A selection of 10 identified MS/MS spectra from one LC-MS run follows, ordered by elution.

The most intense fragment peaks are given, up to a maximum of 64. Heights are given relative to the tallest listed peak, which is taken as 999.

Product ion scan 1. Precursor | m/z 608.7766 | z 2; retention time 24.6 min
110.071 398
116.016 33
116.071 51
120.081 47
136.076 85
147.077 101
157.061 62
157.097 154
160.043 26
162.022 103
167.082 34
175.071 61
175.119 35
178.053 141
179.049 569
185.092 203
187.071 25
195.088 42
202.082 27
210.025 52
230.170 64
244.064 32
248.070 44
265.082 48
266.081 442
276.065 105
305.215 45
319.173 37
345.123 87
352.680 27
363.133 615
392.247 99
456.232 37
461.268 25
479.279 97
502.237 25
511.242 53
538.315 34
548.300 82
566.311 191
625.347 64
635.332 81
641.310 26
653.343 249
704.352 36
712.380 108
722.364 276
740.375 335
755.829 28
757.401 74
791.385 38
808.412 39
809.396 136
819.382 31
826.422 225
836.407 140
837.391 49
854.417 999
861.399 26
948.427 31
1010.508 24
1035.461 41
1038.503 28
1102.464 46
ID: [TMTpro]-SSSSSNPSC[Carbamidomethyl] - confident
Formula: C40[13C]7H78N12[15N]2O21S
Matched intensity: 73%
Bond coverage: 8 of 8
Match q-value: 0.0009
Identified fragments: {"147.077": "internal SS-CO", "157.061": "internal SS-H2O", "157.097": "internal PS-CO", "167.082": "internal PS-H2O", "175.071": "internal SS", "179.049": "y1", "185.092": "internal PS", "202.082": "internal SN", "248.070": "y2-H2O", "266.081": "y2", "305.215": "whole tag", "345.123": "y3-H2O", "363.133": "y3", "392.247": "b1", "461.268": "b2-H2O", "479.279": "b2", "538.315": "a3", "548.300": "b3-H2O", "566.311": "b3", "625.347": "a4", "635.332": "b4-H2O", "653.343": "b4", "712.380": "a5", "722.364": "b5-H2O", "740.375": "b5", "826.422": "a6", "836.407": "b6-H2O", "837.391": "b6-NH3", "854.417": "b6", "1010.508": "a8", "1038.503": "b8"}

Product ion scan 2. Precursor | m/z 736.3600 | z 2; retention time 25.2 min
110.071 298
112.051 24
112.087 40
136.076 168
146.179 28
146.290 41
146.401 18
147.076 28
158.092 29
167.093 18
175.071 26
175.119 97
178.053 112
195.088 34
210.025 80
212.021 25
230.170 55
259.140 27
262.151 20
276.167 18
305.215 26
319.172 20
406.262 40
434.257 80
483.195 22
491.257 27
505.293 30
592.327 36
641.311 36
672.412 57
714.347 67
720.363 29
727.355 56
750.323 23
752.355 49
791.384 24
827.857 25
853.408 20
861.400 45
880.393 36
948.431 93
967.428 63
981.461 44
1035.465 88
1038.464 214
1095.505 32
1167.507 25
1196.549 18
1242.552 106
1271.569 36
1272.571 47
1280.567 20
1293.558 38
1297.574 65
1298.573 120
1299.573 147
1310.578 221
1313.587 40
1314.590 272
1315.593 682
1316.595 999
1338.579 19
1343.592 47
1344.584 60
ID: [TMTpro]-EASC[Carbamidomethyl]TQGGTTR - confident
Formula: C51[13C]7H99N17[15N]2O23S
Matched intensity: 15%
Bond coverage: 9 of 10
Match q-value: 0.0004
Identified fragments: {"112.087": "imm R-NH3", "158.092": "y1-NH3", "175.119": "y1", "259.140": "y2-NH3", "276.167": "y2", "305.215": "whole tag", "406.262": "a1", "434.257": "b1", "491.257": "y5", "505.293": "b2", "592.327": "b3", "720.363": "y7", "727.355": "prec-H2O^2", "752.355": "b4", "853.408": "b5", "880.393": "y8", "967.428": "y9", "981.461": "b6", "1095.505": "b8", "1196.549": "b9", "1280.567": "b10-NH3"}

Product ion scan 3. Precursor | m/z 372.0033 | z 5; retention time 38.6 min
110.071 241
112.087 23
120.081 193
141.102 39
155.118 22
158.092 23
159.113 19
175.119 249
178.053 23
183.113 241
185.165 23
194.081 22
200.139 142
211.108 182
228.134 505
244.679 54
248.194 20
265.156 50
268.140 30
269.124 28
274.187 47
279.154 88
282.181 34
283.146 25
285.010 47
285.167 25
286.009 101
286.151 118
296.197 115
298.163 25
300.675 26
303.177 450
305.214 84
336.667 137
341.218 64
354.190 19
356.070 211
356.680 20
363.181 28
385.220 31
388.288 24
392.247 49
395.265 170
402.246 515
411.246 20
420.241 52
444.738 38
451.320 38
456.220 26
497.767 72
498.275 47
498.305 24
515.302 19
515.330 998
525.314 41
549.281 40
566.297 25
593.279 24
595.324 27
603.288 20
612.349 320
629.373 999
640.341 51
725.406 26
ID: [TMTpro]-SFSRPDHLNSHVR - fairly confident
Formula: C74[13C]7H127N25[15N]2O23
Matched intensity: 15%
Bond coverage: 7 of 12
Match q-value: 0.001
Identified fragments: {"110.071": "imm H", "112.087": "imm R-NH3", "120.081": "imm F", "158.092": "y1-NH3", "175.119": "y1", "274.187": "y2", "305.214": "whole tag", "392.247": "b1", "411.246": "y3", "497.767": "b6^2", "498.275": "y4", "566.297": "b7^2", "725.406": "y6"}

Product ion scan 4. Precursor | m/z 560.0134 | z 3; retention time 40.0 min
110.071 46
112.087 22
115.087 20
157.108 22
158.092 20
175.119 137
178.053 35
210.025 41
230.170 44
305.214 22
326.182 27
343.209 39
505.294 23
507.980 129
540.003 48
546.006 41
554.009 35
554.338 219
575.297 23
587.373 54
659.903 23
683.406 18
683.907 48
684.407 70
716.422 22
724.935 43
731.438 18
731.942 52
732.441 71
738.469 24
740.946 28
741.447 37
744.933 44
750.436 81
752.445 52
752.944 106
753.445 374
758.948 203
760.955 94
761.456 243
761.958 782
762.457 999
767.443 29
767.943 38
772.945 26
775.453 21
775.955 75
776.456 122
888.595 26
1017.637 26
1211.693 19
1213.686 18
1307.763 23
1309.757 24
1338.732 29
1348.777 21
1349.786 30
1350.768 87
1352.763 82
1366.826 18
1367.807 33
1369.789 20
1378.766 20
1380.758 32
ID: [TMTpro]-AERELK[TMTpro]PAR - fairly confident
Formula: C61[13C]14H130N18[15N]4O20
Matched intensity: 13%
Bond coverage: 5 of 8
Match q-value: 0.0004
Identified fragments: {"112.087": "imm R-NH3", "157.108": "y1-H2O", "158.092": "y1-NH3", "175.119": "y1", "305.214": "whole tag", "326.182": "y3-NH3", "343.209": "y3", "505.294": "b2", "554.009": "prec-H2O^3", "554.338": "prec-NH3^3", "587.373": "y7^2", "659.903": "b6-NH3^2", "888.595": "y5", "1017.637": "y6"}

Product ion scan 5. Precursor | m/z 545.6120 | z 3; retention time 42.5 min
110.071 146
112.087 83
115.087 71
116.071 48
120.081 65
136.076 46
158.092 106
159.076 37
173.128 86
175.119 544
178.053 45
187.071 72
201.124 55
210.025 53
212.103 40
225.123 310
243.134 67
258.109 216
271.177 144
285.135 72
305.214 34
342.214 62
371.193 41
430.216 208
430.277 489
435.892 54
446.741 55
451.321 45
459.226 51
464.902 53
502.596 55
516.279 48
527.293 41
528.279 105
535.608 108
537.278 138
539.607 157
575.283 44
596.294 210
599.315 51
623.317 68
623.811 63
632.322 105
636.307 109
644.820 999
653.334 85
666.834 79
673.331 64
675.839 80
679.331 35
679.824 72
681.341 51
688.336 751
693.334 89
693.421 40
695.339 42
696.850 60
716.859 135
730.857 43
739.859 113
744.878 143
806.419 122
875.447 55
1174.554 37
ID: [Acetyl]-SLSPC[Carbamidomethyl]RAQRGFSAR - fairly confident
Formula: C67H111N25O21S
Matched intensity: 55%
Bond coverage: 7 of 13
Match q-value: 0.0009
Identified fragments: {"112.087": "imm R-NH3", "120.081": "imm F", "158.092": "y1-NH3", "159.076": "internal SA", "173.128": "internal LS-CO", "175.119": "y1", "201.124": "internal LS", "225.123": "b2-H2O", "243.134": "b2", "435.892": "y11^3", "446.741": "y8^2", "464.902": "y12^3", "502.596": "y13^3", "516.279": "y9-NH3^2", "537.278": "y5", "539.607": "prec-H2O^3", "596.294": "y10-NH3^2", "644.820": "y11-NH3^2", "653.334": "y11^2", "688.336": "y12-NH3^2", "695.339": "b12^2", "696.850": "y12^2", "730.857": "b13^2", "744.878": "y13-NH3^2", "875.447": "y8-NH3"}

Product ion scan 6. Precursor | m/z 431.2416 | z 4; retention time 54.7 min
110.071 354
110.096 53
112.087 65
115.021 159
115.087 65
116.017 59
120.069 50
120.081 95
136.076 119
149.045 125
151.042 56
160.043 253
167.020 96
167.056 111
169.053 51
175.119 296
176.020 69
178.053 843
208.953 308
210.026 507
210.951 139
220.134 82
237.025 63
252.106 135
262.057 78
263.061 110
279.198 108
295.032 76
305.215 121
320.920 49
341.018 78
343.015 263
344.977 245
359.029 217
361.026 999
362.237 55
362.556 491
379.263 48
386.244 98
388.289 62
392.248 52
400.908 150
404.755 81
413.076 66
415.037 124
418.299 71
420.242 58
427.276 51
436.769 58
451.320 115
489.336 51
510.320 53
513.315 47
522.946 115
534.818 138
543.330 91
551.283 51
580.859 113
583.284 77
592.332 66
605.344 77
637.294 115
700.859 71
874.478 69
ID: [TMTpro]-GC[Carbamidomethyl]DGRVSELLRR - fairly confident
Formula: C64[13C]7H125N23[15N]2O22S
Matched intensity: 19%
Bond coverage: 5 of 11
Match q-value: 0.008
Identified fragments: {"112.087": "imm R-NH3", "175.119": "y1", "279.198": "y4^2", "305.215": "whole tag", "362.237": "b1", "362.556": "y9^3", "427.276": "y3-NH3", "436.769": "y7^2", "534.818": "y9-NH3^2", "543.330": "y9^2", "583.284": "b8^2", "592.332": "y10-NH3^2", "637.294": "b3"}

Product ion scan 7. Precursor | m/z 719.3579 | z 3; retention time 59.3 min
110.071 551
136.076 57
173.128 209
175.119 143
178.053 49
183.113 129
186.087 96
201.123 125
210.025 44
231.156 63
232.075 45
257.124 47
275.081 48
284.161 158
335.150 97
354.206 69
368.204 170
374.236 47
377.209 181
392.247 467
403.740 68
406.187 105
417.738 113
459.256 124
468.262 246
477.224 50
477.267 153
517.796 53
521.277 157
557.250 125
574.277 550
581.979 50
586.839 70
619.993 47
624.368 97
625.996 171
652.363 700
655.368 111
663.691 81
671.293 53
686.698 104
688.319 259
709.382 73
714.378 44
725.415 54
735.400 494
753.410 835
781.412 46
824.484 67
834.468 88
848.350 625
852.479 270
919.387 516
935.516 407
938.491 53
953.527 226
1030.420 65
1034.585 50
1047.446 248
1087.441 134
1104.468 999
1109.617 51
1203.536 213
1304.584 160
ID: [TMTpro]-SPYTVTVGQAC[Carbamidomethyl]NPAAC[Carbamidomethyl]R - confident
Formula: C84[13C]7H147N25[15N]2O29S2
Matched intensity: 74%
Bond coverage: 15 of 16
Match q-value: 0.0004
Identified fragments: {"136.076": "imm Y", "173.128": "internal TV-CO", "175.119": "y1", "183.113": "internal TV-H2O", "186.087": "internal GQ", "201.123": "internal TV", "232.075": "internal AC[Carbamidomethyl]", "257.124": "internal GQA", "275.081": "internal C[Carbamidomethyl]N", "335.150": "y2", "392.247": "b1", "406.187": "y3", "477.224": "y4", "557.250": "y5-NH3", "574.277": "y5", "624.368": "a3", "652.363": "b3", "671.293": "y6-NH3", "688.319": "y6", "725.415": "a4", "735.400": "b4-H2O", "753.410": "b4", "824.484": "a5", "834.468": "b5-H2O", "848.350": "y7", "852.479": "b5", "919.387": "y8", "935.516": "b6-H2O", "953.527": "b6", "1030.420": "y9-NH3", "1034.585": "b7-H2O", "1047.446": "y9", "1087.441": "y10-NH3", "1104.468": "y10", "1109.617": "b8", "1203.536": "y11", "1304.584": "y12"}

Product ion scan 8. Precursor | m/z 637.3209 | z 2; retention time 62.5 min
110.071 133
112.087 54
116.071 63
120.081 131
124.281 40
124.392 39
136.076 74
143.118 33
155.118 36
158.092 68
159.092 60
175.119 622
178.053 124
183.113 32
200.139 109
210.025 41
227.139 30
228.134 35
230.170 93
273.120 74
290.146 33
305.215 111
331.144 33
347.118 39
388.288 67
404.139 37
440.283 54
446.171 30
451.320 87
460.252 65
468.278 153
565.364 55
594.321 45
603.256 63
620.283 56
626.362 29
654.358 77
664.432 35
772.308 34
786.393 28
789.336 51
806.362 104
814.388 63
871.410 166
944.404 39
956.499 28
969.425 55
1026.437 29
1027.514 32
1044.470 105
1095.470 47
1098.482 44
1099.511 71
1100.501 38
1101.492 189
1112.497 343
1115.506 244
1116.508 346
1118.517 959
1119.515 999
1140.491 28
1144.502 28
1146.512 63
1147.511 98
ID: [TMTpro]-YWC[Carbamidomethyl]GIDR - confident
Formula: C51[13C]7H85N13[15N]2O15S
Matched intensity: 30%
Bond coverage: 6 of 6
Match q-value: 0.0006
Identified fragments: {"112.087": "imm R-NH3", "136.076": "imm Y", "158.092": "y1-NH3", "159.092": "imm W", "175.119": "y1", "273.120": "y2-NH3", "290.146": "y2", "305.215": "whole tag", "331.144": "internal C[Carbamidomethyl]GI", "404.139": "internal WC[Carbamidomethyl]G", "440.283": "a1", "446.171": "internal C[Carbamidomethyl]GID", "460.252": "y4", "468.278": "b1", "603.256": "y5-NH3", "620.283": "y5", "626.362": "a2", "654.358": "b2", "786.393": "a3", "789.336": "y6-NH3", "806.362": "y6", "814.388": "b3", "871.410": "b4", "1099.511": "b6"}

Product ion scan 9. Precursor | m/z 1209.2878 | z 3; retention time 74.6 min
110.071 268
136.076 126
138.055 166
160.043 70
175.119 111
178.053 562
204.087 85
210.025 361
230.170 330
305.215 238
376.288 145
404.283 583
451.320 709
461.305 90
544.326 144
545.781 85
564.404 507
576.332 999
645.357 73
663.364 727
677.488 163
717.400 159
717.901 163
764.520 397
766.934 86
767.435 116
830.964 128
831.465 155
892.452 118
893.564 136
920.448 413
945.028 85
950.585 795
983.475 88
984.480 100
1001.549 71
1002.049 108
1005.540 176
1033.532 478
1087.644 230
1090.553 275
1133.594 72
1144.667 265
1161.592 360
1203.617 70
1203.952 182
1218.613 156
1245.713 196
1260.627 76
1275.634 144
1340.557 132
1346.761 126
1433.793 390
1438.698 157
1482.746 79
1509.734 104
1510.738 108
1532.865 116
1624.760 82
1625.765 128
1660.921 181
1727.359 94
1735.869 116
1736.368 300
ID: [TMTpro]-VGDSPC[Carbamidomethyl]IGAGGYADNNLGAVSTTGHGESILK[TMTpro] - confident
Formula: C142[13C]14H251N39[15N]4O53S
Matched intensity: 80%
Bond coverage: 26 of 30
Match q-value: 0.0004
Identified fragments: {"110.071": "imm H", "136.076": "imm Y", "305.215": "whole tag", "376.288": "a1", "404.283": "b1", "451.320": "y1", "461.305": "b2", "544.326": "y7^2", "564.404": "y2", "576.332": "b3", "645.357": "b4-H2O", "663.364": "b4", "677.488": "y3", "717.400": "y11^2", "717.901": "y11^2+i", "764.520": "y4", "766.934": "y12^2", "767.435": "y12^2+i", "830.964": "y14^2", "831.465": "y14^2+i", "892.452": "a6", "893.564": "y5", "920.448": "b6", "950.585": "y6", "1001.549": "y17^2", "1002.049": "y17^2+i", "1005.540": "a7", "1033.532": "b7", "1087.644": "y7", "1090.553": "b8", "1133.594": "a9", "1144.667": "y8", "1161.592": "b9", "1203.617": "prec-NH3^3", "1203.952": "prec-NH3^3+i", "1218.613": "b10", "1245.713": "y9", "1275.634": "b11", "1346.761": "y10", "1433.793": "y11", "1438.698": "b12", "1509.734": "b13", "1510.738": "b13+i", "1532.865": "y12", "1624.760": "b14", "1625.765": "b14+i", "1660.921": "y14"}

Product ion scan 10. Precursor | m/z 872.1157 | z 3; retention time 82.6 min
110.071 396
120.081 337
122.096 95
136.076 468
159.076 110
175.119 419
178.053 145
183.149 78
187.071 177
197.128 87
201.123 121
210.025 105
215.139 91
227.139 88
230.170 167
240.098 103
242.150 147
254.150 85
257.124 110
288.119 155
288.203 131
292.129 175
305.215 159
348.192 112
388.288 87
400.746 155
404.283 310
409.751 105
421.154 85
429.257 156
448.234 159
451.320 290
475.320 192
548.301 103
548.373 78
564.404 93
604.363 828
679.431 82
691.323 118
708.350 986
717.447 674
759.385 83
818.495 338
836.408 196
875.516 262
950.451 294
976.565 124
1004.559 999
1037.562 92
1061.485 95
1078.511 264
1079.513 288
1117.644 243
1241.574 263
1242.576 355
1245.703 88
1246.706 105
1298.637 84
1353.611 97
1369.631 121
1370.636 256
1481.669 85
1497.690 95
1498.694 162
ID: [TMTpro]-VAEITGEIQQYQNQPYC[Carbamidomethyl]LR - confident
Formula: C108[13C]7H181N29[15N]2O36S
Matched intensity: 73%
Bond coverage: 17 of 18
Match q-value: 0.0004
Identified fragments: {"136.076": "imm Y", "159.076": "internal TG", "175.119": "y1", "187.071": "internal GE", "197.128": "internal IT-H2O", "215.139": "internal IT", "242.150": "internal IQ", "257.124": "internal QQ", "288.119": "internal TGE", "288.203": "y2", "292.129": "internal QY", "305.215": "whole tag", "404.283": "b1", "421.154": "internal PYC[Carbamidomethyl]", "448.234": "y3", "475.320": "b2", "604.363": "b3", "691.323": "y5-NH3", "708.350": "y5", "717.447": "b4", "818.495": "b5", "836.408": "y6", "875.516": "b6", "950.451": "y7", "976.565": "a7", "1004.559": "b7", "1061.485": "y8-NH3", "1078.511": "y8", "1079.513": "y8+i", "1117.644": "b8", "1241.574": "y9", "1242.576": "y9+i", "1245.703": "b9", "1246.706": "b9+i", "1369.631": "y10", "1497.690": "y11", "1498.694": "y11+i"}

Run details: The study's record names Acyrthosiphon pisum and Mus musculus. Sample conditions: material: tissue membrane protein fraction (pooled TMT mix of six tissues); tmt channels: kidney, heart, brain, liver, brown adipose tissue, white adipose tissue (2 replicates each), tissue mixture; extract: SDC-ACE enriched de-palmitoylated peptides; method: TMTpro labelling, high pH RP fractionation, Orbitrap Exploris 480, HCD; fraction: high pH fraction 04. Proteins were proteolysed with trypsin. Spectra were acquired by HCD fragmentation.